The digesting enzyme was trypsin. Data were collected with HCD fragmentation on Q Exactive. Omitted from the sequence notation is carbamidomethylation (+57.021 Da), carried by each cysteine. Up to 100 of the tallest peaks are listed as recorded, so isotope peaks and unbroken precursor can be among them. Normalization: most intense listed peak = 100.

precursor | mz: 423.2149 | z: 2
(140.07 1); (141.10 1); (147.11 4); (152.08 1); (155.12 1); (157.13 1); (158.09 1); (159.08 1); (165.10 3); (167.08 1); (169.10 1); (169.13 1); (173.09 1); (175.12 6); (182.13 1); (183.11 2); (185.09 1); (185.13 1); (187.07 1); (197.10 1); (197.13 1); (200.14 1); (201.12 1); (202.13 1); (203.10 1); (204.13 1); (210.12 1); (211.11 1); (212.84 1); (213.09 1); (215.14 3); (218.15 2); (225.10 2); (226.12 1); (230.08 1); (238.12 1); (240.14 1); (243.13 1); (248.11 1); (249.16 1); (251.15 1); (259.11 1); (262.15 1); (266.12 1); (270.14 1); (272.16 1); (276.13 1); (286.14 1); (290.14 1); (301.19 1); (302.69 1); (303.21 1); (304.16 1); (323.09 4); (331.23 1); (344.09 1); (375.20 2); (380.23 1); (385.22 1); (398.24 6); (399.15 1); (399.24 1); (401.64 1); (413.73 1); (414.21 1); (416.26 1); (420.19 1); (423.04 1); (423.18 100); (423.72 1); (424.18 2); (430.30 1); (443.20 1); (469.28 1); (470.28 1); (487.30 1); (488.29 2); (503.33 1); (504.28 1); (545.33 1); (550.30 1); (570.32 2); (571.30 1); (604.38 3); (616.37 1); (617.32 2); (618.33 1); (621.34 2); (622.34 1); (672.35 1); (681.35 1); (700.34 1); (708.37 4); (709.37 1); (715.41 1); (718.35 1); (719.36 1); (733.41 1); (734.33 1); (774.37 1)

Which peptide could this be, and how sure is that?
HSAIFDR (highly likely, 90%)

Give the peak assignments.
m/z 158.09: y1-NH3
m/z 175.12: y1
m/z 197.10: a2
m/z 225.10: b2
m/z 290.14: y2
m/z 414.21: prec-H2O(2+)
m/z 420.19: y3-NH3
m/z 550.30: y4
m/z 621.34: y5
m/z 622.34: y5+i
m/z 708.37: y6
m/z 709.37: y6+i

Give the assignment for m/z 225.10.
Peak m/z 225.10 -> b2: the first 2 residues (HS), charge 1+.

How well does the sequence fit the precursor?
Referenced to the computed m/z of 423.2169, the error is -4.6 ppm.